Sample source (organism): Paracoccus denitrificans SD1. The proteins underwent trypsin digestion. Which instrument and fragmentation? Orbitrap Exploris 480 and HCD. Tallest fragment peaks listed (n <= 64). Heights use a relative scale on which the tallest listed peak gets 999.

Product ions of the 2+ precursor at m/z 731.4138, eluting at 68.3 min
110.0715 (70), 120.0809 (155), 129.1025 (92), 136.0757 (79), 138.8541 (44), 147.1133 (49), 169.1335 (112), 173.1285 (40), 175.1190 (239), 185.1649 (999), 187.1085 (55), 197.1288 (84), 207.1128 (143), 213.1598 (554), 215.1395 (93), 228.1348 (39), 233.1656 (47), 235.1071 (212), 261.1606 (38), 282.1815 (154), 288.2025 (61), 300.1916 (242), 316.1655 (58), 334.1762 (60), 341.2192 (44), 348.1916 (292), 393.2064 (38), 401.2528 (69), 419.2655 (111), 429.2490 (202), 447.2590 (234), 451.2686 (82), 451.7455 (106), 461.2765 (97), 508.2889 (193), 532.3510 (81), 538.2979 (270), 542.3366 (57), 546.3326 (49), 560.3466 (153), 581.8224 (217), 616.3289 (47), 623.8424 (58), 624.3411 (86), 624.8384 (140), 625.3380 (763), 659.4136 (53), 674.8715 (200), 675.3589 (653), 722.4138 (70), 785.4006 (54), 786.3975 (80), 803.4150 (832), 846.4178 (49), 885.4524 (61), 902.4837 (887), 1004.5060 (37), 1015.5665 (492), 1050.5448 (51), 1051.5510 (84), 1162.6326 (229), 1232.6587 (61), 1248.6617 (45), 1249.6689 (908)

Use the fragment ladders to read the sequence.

The precursor ion at m/z 731.4138 carries charge 2+, so its neutral mass is 1460.813 Da.

y series, C-terminal end first, starting from the mass of water plus a proton (19.018):
y1 175.1190: +156.1012 = R
y2 288.2025: +113.0835 = L/I
y3 451.2686: +163.0661 = Y
y4 538.2979: +87.0293 = S
y5 675.3589: +137.0610 = H
y6 803.4150: +128.0561 = Q
y7 902.4837: +99.0687 = V
y8 1015.5665: +113.0828 = L/I
y9 1162.6326: +147.0661 = F
y10 1249.6689: +87.0363 = S
From: last y ion; to: whole peptide (MH+); difference: 212.15 = possibly L/I + V (order not shown)

b ions, from the N-terminus, starting at a proton (1.007):
b2 213.1598: +212.1525 = possibly L/I + V (order not shown)
b3 300.1916: +87.0318 = S
b4 447.2590: +147.0674 = F
b5 560.3466: +113.0876 = L/I
b6 659.4136: +99.0670 = V

So far the sequence reads <gap 212.1525>SFLVQHSYLR, with masses in place of the unread parts. Leu and Ile weigh the same, so both are written L.

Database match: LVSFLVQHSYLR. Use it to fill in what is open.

212.1525 = LV (calculated 212.152)
Whole peptide: calculated 1460.814 Da, measured 1460.813.

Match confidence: 99%
Labelled peaks: a2 (185.1649); y10 (1249.6689); y7 (902.4837); y6 (803.4150); y10++ (625.3380); y5 (675.3589); b2 (213.1598); y8 (1015.5665); internal-SFL (348.1916); y4 (538.2979); b3 (300.1916); y1 (175.1190); b4 (447.2590); y9 (1162.6326); y9++ (581.8224); internal-SF (235.1071); b4-H2O (429.2490); y11++ (674.8715); y8++ (508.2889); Imm-F (120.0809); b3-H2O (282.1815); b5 (560.3466); internal-SF-CO (207.1128); a4 (419.2655); y7++ (451.7455); y3 (451.2686); a5 (532.3510); Imm-Y (136.0757); Imm-H (110.0715); p-H2O++ (722.4138); y2 (288.2025); y7-NH3 (885.4524); internal-VSF (334.1762); internal-VSF-H2O (316.1655); b5-H2O (542.3366); internal-VS (187.1085); y6-H2O (785.4006); b6 (659.4136); y10-H2O++ (616.3289); internal-FL-CO (233.1656); internal-LVQ (341.2192); internal-VQ (228.1348); y6-H2O++ (393.2064); internal-FL (261.1606)